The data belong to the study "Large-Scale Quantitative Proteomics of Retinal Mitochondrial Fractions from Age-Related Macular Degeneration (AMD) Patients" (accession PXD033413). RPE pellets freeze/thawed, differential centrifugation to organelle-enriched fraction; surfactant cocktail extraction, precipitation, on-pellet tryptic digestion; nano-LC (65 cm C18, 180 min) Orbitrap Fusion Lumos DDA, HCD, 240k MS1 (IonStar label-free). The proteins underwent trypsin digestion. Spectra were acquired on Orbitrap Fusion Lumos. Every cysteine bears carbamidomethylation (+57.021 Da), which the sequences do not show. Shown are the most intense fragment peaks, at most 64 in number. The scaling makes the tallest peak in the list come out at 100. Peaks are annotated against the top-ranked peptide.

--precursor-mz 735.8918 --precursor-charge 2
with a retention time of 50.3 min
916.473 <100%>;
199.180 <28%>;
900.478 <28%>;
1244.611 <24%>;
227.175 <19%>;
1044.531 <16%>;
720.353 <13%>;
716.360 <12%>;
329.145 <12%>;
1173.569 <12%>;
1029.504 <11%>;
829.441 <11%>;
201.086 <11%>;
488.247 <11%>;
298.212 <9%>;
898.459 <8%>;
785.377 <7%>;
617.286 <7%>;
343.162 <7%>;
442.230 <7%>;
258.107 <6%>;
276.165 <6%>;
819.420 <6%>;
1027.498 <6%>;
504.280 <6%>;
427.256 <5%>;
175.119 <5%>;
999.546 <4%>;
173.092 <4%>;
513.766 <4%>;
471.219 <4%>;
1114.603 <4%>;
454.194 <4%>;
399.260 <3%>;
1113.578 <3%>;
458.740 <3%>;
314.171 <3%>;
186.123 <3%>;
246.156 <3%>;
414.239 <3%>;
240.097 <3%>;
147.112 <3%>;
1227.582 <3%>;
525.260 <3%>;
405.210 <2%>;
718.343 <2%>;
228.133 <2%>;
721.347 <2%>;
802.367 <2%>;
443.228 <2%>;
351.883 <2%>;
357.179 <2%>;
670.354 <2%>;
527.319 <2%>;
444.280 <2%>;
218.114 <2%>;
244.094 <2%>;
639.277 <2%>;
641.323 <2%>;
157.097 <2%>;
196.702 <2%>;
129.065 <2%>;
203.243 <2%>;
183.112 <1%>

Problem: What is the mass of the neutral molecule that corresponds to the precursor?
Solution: The neutral mass is 1469.769 Da, from (m/z − 1.00728) × 2.

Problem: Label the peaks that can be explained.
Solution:
175.119,y1+
276.165,y2+
405.210,y3+
504.280,y4+
720.353,y6+
819.420,y7+
916.473,y8+
458.740,y8++
1044.531,y9+
1173.569,y10+
1244.611,y11+
227.175,b2+
298.212,b3+
427.256,b4+
898.459,y8-H2O+
1027.498,y9-NH3+
513.766,y9-H2O++
1227.582,y11-NH3+
199.180,a2+
399.260,a4+
173.092,int(AE-CO)
201.086,int(AE)
240.097,int(EQ-H2O)
258.107,int(EQ)
314.171,int(IAE)
329.145,int(AEQ)
442.230,int(IAEQ)

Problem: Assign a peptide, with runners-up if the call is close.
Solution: LIAEQPVSEVETR 99%

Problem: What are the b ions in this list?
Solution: b2, b3 and b4.

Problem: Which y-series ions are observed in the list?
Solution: y1, y2, y3, y4, y6, y7, y8, y9, y10 and y11.

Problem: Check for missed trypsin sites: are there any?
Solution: Count: 0.

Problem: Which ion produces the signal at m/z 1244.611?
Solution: That peak, m/z 1244.611, is y11+: the last 11 residues (AEQPVSEVETR), charge 1+.